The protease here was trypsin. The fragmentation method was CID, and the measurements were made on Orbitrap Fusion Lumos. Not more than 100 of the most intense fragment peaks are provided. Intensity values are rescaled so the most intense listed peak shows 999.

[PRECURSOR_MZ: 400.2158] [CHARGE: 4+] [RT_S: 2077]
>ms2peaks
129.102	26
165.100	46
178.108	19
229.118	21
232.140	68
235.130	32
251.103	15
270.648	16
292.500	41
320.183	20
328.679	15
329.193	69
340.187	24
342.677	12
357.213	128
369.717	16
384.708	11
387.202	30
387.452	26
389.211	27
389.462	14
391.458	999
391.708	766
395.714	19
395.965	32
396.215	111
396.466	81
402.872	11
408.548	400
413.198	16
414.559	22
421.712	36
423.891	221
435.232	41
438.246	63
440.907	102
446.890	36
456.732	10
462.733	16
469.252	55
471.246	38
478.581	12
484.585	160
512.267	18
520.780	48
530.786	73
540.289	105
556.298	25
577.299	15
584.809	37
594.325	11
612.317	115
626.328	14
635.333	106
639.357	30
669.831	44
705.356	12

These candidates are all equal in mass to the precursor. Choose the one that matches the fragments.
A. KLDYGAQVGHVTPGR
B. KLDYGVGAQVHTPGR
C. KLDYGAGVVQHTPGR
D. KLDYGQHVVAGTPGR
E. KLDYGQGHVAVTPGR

D, KLDYGQHVVAGTPGR. Count of matched b and y ions: 9 for A, 9 for B, 10 for C, 13 for D and 10 for E.

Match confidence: 99%
Peak labels: {"y_2": 232.14, "y_3": 329.19, "y_3²⁺": 165.10, "b_3": 357.21, "b_5": 577.30, "b_6": 705.36, "b_7²⁺": 421.71, "b_8²⁺": 471.25, "b_9²⁺": 520.78, "b_10²⁺": 556.30, "b_11²⁺": 584.81, "b_12²⁺": 635.33, "b_12³⁺": 423.89, "y_5-H2O": 469.25, "y_5-H2O²⁺": 235.13, "y_6-H2O": 540.29, "y_6-H2O²⁺": 270.65, "y_7-H2O": 639.36, "y_7-H2O²⁺": 320.18, "y_8-H2O²⁺": 369.72, "y_9-H2O²⁺": 438.25, "y_11-H2O²⁺": 530.79, "y_12-H2O²⁺": 612.32, "y_13-H2O²⁺": 669.83, "b_3-NH3": 340.19, "b_7-NH3²⁺": 413.20, "b_8-NH3²⁺": 462.73, "b_9-NH3²⁺": 512.27, "b_12-H2O²⁺": 626.33, "parent-H2O⁴⁺": 395.71, "parent-H2O⁴⁺ 13C": 395.97}